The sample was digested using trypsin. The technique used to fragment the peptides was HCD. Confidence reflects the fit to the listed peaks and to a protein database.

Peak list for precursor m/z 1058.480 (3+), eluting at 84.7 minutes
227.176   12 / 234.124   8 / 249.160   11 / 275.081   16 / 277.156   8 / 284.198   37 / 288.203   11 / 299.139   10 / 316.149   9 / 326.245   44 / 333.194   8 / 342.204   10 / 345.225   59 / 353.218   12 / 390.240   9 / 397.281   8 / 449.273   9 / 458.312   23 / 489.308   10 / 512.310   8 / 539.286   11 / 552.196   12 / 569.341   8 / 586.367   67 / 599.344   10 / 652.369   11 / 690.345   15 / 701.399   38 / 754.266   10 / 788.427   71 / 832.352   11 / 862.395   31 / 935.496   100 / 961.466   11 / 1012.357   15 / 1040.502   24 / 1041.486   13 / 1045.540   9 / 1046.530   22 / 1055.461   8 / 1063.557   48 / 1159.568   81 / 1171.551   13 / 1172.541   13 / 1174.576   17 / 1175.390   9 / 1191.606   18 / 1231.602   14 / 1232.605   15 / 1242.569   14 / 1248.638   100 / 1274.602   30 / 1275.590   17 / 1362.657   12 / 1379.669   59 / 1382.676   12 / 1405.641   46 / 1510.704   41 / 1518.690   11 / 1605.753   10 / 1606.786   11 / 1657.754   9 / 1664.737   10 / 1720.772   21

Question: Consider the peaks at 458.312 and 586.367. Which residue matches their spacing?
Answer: It works out to 128.055, which fits glutamine (Q) (residue mass 128.059).

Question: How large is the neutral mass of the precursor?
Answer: 3172.418 Da, which is the difference m/z − 1.00728 multiplied by 3.

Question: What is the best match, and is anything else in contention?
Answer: VLLYYGDTDMAC(cam)NFMMGQQFSDQLGLR 99%

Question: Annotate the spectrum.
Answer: 227.176 internal LL, 249.160 internal LY-28, 275.081 internal C(cam)N, 277.156 internal LY, 284.198 internal LGL, 288.203 y2, 326.245 b3, 345.225 y3, 390.240 internal LLY, 458.312 y4, 489.308 b4, 569.341 y5-17, 586.367 y5, 652.369 b5, 690.345 y12^2+, 701.399 y6, 788.427 y7, 935.496 y8, 1040.502 b9, 1045.540 y9-18, 1046.530 y9-17, 1063.557 y9, 1171.551 b10, 1174.576 y10-17, 1191.606 y10, 1231.602 y11-17, 1232.605 y11-17 iso1, 1242.569 b11, 1248.638 y11, 1362.657 y12-17, 1379.669 y12, 1510.704 y13, 1657.754 y14